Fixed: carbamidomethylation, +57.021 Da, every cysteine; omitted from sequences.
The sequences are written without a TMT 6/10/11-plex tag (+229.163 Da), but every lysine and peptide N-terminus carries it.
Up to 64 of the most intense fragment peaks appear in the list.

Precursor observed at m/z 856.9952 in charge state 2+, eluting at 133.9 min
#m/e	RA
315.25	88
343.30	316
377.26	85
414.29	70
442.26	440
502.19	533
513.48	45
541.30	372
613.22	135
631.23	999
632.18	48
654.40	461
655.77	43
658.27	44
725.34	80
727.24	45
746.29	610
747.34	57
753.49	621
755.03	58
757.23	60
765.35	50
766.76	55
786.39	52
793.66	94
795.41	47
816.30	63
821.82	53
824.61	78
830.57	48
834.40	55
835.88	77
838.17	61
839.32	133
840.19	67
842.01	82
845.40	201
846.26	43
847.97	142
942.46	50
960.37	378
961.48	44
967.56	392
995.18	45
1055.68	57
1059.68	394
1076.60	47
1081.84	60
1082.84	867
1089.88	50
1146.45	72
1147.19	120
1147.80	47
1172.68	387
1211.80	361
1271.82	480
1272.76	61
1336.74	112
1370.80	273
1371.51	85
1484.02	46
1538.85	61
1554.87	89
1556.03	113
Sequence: LVVLVVDDEPVMR, firm
Mods: only the fixed ones
Chemical formula: C74[13C]4H134N17[15N]O22S
Calculated mass: 1711.9745 Da
Bonds covered: 9 of 12
Protein: histidine kinase (PAPYR_8512, A0ABQ8UAJ3)
Species: Paratrimastix pyriformis
Measured neutral mass: 1711.976 Da
Order not fixed by the main ion series: V6-D7, P10-M12
Fragment matches: a1 (315.25), b1 (343.30), a2 (414.29), b2 (442.26), y4 (502.19), a3 (513.48), b3 (541.30), y5-H2O (613.22), y5 (631.23), y5+i (632.18), b4 (654.40), y6 (746.29), y6+i (747.34), b5 (753.49), a6 (824.61), parent-H2O^2 (847.97), y8-H2O (942.46), y8 (960.37), y8+i (961.48), b7 (967.56), y9 (1059.68), y10 (1172.68), b9 (1211.80), y11 (1271.82), y11+i (1272.76), y12 (1370.80), b12 (1538.85)

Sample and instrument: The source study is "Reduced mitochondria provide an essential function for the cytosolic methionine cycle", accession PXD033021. Species of origin: Paratrimastix pyriformis. The sample: material: cells; tmt channels: differential centrifugation subcellular fractions (LOPIT). Digestion protease: trypsin. The peptide ions were fragmented by CID; the mass spectrometer was Orbitrap Fusion. Fragment m/z values are accurate only to about 0.5.